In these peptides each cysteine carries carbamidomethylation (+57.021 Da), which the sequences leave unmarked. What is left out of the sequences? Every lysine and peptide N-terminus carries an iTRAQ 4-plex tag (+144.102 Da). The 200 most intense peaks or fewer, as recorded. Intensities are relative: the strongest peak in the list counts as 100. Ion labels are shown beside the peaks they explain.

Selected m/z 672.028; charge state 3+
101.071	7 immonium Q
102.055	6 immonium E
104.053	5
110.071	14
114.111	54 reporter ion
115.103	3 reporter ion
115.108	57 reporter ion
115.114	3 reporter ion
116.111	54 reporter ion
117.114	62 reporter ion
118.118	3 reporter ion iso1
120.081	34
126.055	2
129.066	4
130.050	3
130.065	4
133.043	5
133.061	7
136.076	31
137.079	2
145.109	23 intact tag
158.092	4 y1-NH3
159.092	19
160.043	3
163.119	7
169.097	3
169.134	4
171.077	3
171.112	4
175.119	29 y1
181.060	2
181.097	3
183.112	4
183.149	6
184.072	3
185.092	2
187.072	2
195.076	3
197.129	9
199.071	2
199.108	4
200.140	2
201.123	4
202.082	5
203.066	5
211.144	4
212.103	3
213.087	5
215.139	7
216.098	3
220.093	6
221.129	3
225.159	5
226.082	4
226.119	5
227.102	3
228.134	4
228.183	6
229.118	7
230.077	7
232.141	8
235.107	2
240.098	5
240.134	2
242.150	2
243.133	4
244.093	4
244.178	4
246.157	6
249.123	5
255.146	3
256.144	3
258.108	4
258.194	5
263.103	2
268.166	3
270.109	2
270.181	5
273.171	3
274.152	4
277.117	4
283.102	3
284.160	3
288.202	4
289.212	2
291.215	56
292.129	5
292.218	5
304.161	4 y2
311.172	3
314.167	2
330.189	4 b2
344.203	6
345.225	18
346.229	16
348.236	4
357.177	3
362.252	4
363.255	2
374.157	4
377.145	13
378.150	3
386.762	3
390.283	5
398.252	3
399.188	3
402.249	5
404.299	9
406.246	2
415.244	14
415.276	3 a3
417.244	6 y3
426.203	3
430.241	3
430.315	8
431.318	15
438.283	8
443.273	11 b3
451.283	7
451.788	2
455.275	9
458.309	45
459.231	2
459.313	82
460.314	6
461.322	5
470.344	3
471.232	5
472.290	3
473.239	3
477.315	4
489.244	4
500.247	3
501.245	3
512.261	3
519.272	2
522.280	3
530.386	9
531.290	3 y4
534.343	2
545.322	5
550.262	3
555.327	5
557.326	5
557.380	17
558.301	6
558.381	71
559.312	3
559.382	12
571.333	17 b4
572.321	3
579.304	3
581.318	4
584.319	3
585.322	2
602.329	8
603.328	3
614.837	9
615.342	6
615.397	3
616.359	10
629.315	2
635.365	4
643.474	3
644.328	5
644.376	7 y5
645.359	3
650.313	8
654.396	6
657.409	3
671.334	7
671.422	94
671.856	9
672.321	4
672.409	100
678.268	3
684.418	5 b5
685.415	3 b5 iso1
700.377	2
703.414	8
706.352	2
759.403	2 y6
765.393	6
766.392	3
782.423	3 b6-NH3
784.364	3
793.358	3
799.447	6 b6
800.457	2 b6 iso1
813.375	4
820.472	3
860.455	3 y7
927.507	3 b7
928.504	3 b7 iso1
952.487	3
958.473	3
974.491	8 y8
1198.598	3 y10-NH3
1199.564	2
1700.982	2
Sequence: ANLQIDQINTDLNLER (90%)
Formula: C82[13C]3H144N25[15N]O30
Matched intensity: 24%
Backbone bonds with an ion: 14 of 15
Protein match: Myosin-9 (Myh9, Q8VDD5)
Species: Mus musculus
Neutral mass: 2013.062 Da
Residues the ladder does not order: A1-N2

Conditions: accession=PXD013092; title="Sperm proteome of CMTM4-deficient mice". This sample is of Mus musculus origin. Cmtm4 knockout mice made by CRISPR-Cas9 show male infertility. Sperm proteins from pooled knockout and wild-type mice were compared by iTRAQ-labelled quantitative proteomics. Protease for the digest: trypsin. The instrument was Q Exactive.